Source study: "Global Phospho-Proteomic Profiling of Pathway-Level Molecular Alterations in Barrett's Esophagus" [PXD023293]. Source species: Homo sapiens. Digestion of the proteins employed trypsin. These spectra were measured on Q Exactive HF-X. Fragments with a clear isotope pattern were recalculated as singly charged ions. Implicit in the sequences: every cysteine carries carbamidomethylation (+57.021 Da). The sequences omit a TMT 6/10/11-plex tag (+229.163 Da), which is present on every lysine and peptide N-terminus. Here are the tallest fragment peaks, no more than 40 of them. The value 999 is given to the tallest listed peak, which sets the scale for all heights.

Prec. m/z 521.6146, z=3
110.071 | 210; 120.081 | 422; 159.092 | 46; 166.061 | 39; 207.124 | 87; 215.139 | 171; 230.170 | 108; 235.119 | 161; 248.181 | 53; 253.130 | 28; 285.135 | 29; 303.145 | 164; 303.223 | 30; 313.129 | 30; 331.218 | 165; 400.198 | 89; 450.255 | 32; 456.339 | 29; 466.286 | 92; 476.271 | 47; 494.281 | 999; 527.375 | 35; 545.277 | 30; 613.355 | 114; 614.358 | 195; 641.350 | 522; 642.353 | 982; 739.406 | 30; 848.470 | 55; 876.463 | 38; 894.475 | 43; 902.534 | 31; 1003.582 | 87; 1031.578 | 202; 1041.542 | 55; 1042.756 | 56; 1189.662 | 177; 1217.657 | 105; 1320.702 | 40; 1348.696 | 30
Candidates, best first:
1. AEDKEWMPV [leaning]
Precursor neutral mass: 1561.822 Da
Labelled peaks:
1031.578 → b5
1189.662 → a6
215.139 → y2
230.170 → cleaved tag
1217.657 → b6
1003.582 → a5
159.092 → Imm-W
1320.702 → a7
902.534 → b4
545.277 → b3
1348.696 → b7